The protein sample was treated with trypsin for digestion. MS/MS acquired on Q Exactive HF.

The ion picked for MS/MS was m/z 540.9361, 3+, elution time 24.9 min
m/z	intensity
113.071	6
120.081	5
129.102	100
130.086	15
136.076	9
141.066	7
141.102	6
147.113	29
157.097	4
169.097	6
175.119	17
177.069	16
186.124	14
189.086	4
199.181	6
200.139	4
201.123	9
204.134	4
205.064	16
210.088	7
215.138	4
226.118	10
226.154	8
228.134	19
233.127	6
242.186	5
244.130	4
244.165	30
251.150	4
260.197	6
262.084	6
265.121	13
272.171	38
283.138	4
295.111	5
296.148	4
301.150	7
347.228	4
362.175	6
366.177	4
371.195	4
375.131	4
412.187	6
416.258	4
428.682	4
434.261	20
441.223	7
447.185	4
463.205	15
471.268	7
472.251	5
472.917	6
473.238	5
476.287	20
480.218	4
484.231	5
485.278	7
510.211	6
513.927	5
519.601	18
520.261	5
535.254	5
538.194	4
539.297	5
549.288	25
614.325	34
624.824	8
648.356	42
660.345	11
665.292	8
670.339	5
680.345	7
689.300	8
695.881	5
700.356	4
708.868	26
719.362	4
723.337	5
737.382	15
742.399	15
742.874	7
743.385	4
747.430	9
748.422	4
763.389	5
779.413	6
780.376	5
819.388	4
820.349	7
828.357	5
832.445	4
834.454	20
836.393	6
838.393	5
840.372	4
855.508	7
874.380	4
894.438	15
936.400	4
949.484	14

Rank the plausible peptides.
M(+15.99)GPAGNKDSVVDSSLK (confidence 99%)

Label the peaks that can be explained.
129.102: y(1)-H2O
130.086: y(1)-NH3
141.066: b(2)-CH4SO
147.113: y(1)
177.069: a(2)
205.064: b(2)
226.118: internal GPA
242.186: y(2)-H2O
260.197: y(2)
283.138: internal GPAG
347.228: y(3)
366.177: b(5)-CH4SO
428.682: b(9)-H2O 2+
434.261: y(4)
472.917: y(14) 3+
480.218: b(6)-CH4SO
519.601: parent-CH4SO 3+
535.254: parent-NH3 3+
539.297: y(10) 2+
549.288: y(5)
624.824: y(12) 2+
648.356: y(6)
660.345: y(13) 2+
700.356: y(14)-NH3 2+
708.868: y(14) 2+
723.337: b(8)-CH4SO
737.382: y(15) 2+
747.430: y(7)
834.454: y(8)
874.380: b(9)
949.484: y(9)